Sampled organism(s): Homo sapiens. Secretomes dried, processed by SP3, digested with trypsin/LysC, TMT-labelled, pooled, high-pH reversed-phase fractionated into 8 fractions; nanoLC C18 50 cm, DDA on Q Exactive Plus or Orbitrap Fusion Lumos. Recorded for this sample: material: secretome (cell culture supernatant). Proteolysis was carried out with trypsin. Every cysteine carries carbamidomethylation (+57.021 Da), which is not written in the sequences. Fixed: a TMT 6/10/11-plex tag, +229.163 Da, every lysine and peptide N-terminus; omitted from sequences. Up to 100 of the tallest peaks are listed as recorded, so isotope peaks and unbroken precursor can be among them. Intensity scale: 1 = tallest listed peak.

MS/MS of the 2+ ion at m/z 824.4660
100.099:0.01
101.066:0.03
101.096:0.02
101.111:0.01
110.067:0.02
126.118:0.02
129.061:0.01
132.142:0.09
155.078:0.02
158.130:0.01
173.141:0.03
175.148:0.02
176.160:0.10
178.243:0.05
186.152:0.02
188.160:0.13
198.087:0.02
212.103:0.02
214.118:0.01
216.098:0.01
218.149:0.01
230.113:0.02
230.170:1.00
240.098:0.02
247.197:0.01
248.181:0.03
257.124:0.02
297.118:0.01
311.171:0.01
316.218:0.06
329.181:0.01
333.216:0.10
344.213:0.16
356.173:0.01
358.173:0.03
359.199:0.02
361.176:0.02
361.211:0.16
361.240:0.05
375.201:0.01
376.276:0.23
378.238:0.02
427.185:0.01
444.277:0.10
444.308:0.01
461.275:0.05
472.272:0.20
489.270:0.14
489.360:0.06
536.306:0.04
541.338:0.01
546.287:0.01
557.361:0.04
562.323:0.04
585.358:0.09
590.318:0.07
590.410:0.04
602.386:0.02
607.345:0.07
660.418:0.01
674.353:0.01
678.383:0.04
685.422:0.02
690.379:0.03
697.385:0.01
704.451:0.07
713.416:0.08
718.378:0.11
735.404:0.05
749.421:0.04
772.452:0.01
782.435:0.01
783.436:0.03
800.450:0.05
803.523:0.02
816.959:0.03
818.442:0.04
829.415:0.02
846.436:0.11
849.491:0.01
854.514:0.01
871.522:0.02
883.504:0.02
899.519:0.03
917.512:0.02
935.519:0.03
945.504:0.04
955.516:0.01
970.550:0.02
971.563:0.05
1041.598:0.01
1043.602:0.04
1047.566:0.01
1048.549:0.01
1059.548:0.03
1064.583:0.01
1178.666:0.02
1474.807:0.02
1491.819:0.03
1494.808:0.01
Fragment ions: 126.118 -> reporter, 214.118 -> internal AAA, 230.170 -> intact tag, 311.171 -> internal LQS-H2O, 316.218 -> a1, 329.181 -> internal LQS, 344.213 -> b1, 376.276 -> y1, 444.277 -> a2, 472.272 -> b2, 536.306 -> y2, 557.361 -> a3, 585.358 -> b3, 590.318 -> y3-NH3, 607.345 -> y3, 678.383 -> y4, 685.422 -> a4, 713.416 -> b4, 749.421 -> y5, 772.452 -> a5, 782.435 -> b5-H2O, 800.450 -> b5, 871.522 -> a6, 899.519 -> b6, 917.512 -> y7-H2O, 935.519 -> y7, 970.550 -> b7, 1041.598 -> b8
Peptide: NQLQSVAAACK
Match confidence: 99%
Mods: only the fixed ones
Calculated monoisotopic mass: 1646.9180 Da
Bond coverage: 10 of 10
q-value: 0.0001
From protein: E3 ubiquitin-protein ligase UBR4 (UBR4, Q5T4S7)
Organism: Homo sapiens
Neutral mass: 1646.917 Da
Order not fixed by the main ion series: none